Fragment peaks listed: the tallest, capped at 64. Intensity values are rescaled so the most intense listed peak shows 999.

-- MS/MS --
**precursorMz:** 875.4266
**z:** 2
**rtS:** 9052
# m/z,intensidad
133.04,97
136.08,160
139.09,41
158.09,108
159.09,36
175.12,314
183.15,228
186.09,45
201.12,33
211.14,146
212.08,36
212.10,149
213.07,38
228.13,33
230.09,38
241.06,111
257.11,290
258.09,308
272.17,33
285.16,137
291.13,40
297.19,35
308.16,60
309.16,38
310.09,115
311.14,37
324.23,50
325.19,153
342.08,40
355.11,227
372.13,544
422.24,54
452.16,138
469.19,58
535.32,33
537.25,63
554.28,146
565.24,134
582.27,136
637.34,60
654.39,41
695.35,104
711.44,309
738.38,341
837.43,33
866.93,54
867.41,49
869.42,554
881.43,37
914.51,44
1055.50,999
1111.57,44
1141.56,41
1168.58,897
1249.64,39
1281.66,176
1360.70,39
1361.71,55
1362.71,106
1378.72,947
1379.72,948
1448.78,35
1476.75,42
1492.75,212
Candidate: C[+57.0215]PNPILWMTSLFDR, firm
Mods: carbamidomethylation on C1
Mass error: +0.5 ppm
Share of listed intensity explained: 79%
Cleavages seen: 8 of 13
Measured neutral mass: 1748.839 Da
Peptide ends: one end was not made by the enzyme
Order not fixed by the main ion series: C1-P2, T9-D13
Assigned peaks: 175.12: y1, 738.38: y6, 869.42: y7, 1055.50: y8, 1168.58: y9, 1281.66: y10, 1378.72: y11, 1492.75: y12, 258.09: b2, 372.13: b3, 469.19: b4, 582.27: b5, 695.35: b6, 881.43: b7, 158.09: y1-17, 1360.70: y11-18, 355.11: b3-17, 452.16: b4-17, 565.24: b5-17, 133.04: a1, 230.09: a2, 554.28: a5, 183.15: int(PI-28), 201.12: int(SL), 211.14: int(PI), 212.10: int(PN), 324.23: int(PIL), 325.19: int(NPI), 422.24: int(PNPI), 535.32: int(PNPIL), 159.09: Imm-W, 1361.71: y11-18 isotope, 1379.72: y11 isotope

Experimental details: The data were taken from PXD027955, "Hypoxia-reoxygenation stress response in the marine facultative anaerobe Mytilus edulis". Species: Mytilus edulis. Sample details: material: digestive gland mitochondria; extract: phosphoprotein enrichment; treatment: hypoxia-reoxygenation (10 min anoxia, 15 min reoxygenation). Cleaved with trypsin. Mass spectrometer: Q Exactive.